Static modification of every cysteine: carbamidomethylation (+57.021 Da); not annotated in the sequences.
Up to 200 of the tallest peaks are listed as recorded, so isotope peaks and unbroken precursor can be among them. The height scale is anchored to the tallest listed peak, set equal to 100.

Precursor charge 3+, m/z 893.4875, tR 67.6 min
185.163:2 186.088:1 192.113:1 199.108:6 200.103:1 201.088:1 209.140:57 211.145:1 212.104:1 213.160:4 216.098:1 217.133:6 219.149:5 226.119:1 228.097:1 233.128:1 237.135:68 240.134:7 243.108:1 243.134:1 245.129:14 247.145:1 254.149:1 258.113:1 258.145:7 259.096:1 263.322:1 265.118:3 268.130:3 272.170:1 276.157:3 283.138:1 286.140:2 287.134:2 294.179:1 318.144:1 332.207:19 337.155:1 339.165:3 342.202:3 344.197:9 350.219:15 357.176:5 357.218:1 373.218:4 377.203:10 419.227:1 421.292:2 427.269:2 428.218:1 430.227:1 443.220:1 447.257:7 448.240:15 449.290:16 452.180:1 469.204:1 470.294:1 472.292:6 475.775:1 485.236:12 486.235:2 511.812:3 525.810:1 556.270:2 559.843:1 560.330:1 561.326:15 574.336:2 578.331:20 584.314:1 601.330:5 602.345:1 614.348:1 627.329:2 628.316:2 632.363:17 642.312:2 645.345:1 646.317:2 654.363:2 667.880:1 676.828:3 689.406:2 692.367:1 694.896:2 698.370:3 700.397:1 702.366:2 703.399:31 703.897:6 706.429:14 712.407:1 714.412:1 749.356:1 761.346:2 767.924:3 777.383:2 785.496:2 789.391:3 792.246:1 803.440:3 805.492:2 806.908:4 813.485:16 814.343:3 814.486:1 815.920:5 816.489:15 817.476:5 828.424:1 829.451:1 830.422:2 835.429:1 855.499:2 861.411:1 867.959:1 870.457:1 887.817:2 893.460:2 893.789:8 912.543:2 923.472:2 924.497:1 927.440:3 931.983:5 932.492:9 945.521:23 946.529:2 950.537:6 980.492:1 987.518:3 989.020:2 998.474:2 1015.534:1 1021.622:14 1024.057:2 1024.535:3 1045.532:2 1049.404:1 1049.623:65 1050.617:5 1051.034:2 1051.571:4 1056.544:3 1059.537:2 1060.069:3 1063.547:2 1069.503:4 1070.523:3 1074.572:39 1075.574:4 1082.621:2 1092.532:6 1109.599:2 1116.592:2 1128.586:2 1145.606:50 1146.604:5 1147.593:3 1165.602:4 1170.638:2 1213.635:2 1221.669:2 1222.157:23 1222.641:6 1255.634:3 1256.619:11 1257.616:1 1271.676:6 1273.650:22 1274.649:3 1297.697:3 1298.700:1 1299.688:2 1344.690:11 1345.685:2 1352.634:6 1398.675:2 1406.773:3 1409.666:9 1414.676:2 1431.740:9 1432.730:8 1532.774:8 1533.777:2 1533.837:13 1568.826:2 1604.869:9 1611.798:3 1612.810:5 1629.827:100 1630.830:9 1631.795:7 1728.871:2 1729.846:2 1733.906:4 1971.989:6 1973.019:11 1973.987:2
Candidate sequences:
1) HVLVEKPFVPTSAQAEELAALATEK (99%)
Modifications: none; Molecular formula: C121H196N30O38; Calculated monoisotopic mass: 2677.4327 Da; Mass error: +3.0 ppm; Matched intensity: 74%; Backbone bonds with an ion: 21 of 24; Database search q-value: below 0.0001; Protein: Oxidoreductase (SMACR_07984, A0A8S8ZMN3); Protein positions: 95-119; Organism: Sordaria macrospora; Residues the ladder does not order: H1-V2, P7-F8, E24-K25
Annotated peaks:
y(2)	276.157
y(3)	377.203
y(4)	448.240
y(5)	561.326
y(6)	632.363
y(7)	703.399
y(8)	816.489
y(9)	945.521
y(10)	1074.572
y(11)	1145.606
y(12)	1273.650
y(13)	1344.690
y(14)	1431.740
y(15)	1532.774
y(16)	1629.827
y(17)	1728.871
y(19)	1973.019
y(23)(2+)	1221.669
b(2)	237.135
b(3)	350.219
b(4)	449.290
b(5)	578.331
b(6)	706.429
b(8)	950.537
b(8)(2+)	475.775
b(9)	1049.623
b(12)(2+)	667.880
b(14)	1533.837
b(15)	1604.869
b(16)	1733.906
b(17)(2+)	931.983
b(19)(2+)	1024.057
y(2)-H2O	258.145
y(4)-H2O	430.227
y(6)-H2O	614.348
y(10)-H2O	1056.544
y(11)-NH3	1128.586
y(12)-H2O	1255.634
y(12)-NH3	1256.619
y(16)-H2O	1611.798
y(16)-NH3	1612.810
y(16)-NH3(2+)	806.908
b(3)-H2O	332.207
b(5)-H2O	560.330
b(6)-NH3	689.406
b(13)-NH3(2+)	694.896
b(17)-NH3(2+)	923.472
b(19)-NH3(2+)	1015.534
b(20)-NH3(2+)	1051.034
a(2)	209.140
a(4)	421.292
a(9)	1021.622
p-NH3(3+)	887.817
int(VL-CO)	185.163
int(PT)	199.108
int(AQ)	200.103
int(AE)	201.088
int(VL)	213.160
int(PF-CO)	217.133
int(FV-CO)	219.149
int(EL)	243.134
int(PF)	245.129
int(FV)	247.145
int(PTS-H2O)	268.130
int(PTS)	286.140
int(SAQ)	287.134
int(LVE)	342.202
int(PFV)	344.197
int(PTSA)	357.176
int(LVEK)	470.294
int(KPFV)	472.292
int(PTSAQ)	485.236
int(PTSAQA)	556.270
int(PTSAQ)+i	486.235
b(17)(2+)+i	932.492
y(9)+i	946.529
b(9)+i	1050.617
y(10)+i	1075.574
y(11)+i	1146.604
y(12)-NH3+i	1257.616
y(12)+i	1274.649
y(13)+i	1345.685
y(15)+i	1533.777
y(16)+i	1630.830

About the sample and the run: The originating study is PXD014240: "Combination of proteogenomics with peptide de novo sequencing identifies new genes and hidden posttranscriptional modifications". The sample was sourced from Sordaria macrospora. Recorded for this sample: strain: R19027 (wild type); genotype: wild type; genome: PRJNA391581; material: mycelium; time: 7 days; medium: BMM liquid medium; method: trypsin digestion, pH 8. The digest was prepared with trypsin.